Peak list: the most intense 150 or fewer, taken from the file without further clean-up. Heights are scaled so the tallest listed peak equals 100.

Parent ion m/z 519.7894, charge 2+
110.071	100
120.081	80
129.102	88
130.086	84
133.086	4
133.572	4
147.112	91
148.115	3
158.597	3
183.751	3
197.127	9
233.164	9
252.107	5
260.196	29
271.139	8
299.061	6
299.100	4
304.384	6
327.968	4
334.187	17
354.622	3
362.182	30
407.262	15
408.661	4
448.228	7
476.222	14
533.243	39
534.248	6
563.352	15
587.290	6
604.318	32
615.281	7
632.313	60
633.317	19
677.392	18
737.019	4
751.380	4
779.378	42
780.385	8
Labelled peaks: 147.112 is y1 +K, 260.196 is y2 +L, 407.262 is y3 +F, 563.352 is y5 +GV, 677.392 is y6 +N, 362.182 is b3 +[Gln->pyro-Glu]-QLH, 476.222 is b4 +N, 533.243 is b5 +G, 632.313 is b6 +V, 779.378 is b7 +F, 129.102 is y1-18, 130.086 is y1-17, 615.281 is b6-17, 197.127 is a2, 334.187 is a3, 448.228 is a4, 604.318 is a6, 751.380 is a7, 252.107 is internal HN, 271.139 is internal NGV, 110.071 is Imm-H, 120.081 is Imm-F, 148.115 is y1 M+1, 534.248 is b5 M+1, 633.317 is b6 M+1, 780.385 is b7 M+1
Best match: [Gln->pyro-Glu]-QLHNGVFLK - firm, 99%
Chemical formula: C49H75N13O12
Bonds covered: 6 of 8
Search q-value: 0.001

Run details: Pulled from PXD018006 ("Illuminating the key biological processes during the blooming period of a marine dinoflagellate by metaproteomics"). This sample is of Prorocentrum donghaiense origin. Protease for the digest: trypsin. Measured on Q Exactive HF (HCD).